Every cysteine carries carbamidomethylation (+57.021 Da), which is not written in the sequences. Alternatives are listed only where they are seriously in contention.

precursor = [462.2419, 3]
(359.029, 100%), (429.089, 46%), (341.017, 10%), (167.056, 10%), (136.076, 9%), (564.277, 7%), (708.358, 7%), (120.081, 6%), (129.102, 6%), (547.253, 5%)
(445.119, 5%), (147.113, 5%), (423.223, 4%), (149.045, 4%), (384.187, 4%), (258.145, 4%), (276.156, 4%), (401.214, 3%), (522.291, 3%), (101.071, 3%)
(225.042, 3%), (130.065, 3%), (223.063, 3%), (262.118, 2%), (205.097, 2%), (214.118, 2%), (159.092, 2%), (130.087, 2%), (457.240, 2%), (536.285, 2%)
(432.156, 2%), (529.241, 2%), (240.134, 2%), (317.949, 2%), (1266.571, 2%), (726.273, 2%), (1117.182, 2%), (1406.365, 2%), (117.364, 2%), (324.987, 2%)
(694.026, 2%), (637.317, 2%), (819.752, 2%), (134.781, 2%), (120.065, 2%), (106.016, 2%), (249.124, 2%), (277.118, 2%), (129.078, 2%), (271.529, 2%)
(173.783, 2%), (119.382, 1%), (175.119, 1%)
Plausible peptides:
#1 KGTNYLADVFEK (confidence 99%)
Formula: C63H97N15O20
Bond coverage: 8 of 11
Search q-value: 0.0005
Organism: Homo sapiens
Neutral mass: 1383.704 Da
Stretches of unproven order: K1-N4
Interpreted peaks: 120.08 is imm(F); 129.10 is y1-H2O+; 130.09 is y1-NH3+; 136.08 is imm(Y); 147.11 is y1+; 258.15 is y2-H2O+; 276.16 is y2+; 384.19 is b4-NH3+; 401.21 is b4+; 423.22 is y3+; 522.29 is y4+; 536.29 is a5+; 547.25 is b5-NH3+; 564.28 is b5+; 637.32 is y5+; 708.36 is y6+

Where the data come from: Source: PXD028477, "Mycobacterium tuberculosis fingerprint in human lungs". The study covers Homo sapiens and Mycobacterium tuberculosis H37Rv. Proteolysis: trypsin. Acquired on Q Exactive HF-X.